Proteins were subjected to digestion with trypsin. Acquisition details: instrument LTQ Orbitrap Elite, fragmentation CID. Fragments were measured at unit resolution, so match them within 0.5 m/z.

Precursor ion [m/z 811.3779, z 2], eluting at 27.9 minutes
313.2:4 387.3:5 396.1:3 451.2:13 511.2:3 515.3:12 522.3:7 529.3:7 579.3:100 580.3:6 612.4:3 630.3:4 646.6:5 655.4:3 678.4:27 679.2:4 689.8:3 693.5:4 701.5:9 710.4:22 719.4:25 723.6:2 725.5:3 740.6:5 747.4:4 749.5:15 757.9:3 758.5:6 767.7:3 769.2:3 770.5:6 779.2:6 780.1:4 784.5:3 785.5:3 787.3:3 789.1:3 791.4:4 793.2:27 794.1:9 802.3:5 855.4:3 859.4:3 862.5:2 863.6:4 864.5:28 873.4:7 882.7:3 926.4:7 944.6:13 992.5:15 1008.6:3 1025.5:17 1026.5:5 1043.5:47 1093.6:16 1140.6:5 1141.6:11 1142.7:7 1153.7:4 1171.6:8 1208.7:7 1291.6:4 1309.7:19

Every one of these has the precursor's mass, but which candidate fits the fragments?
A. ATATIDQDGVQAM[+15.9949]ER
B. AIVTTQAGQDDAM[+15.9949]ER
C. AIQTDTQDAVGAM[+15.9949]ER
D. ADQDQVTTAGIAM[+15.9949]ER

Best fit: C
Totals of matched b and y ions: 8 for A, 5 for B, 20 for C and 6 for D.

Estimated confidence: 99%
Peaks accounted for:
y5: 579.3
b10: 1043.5
y8: 864.5
y6: 678.4
y13^2+: 719.4
y13-H2O^2+: 710.4
y12: 1309.7
b10-H2O: 1025.5
y10: 1093.6
y7: 749.5
y9: 992.5
b9: 944.6
y3: 451.2
b12: 1171.6
b5: 529.3
y4: 522.3
y11: 1208.7
b9-H2O: 926.4
b8: 873.4
y5 M+1: 580.3
b7: 758.5
b7-H2O: 740.6
b6: 630.3
y12-H2O: 1291.6
y6 M+1: 679.2
b3: 313.2
b12-H2O: 1153.7
b8-H2O: 855.4
y12^2+: 655.4
b6-H2O: 612.4
b5-H2O: 511.2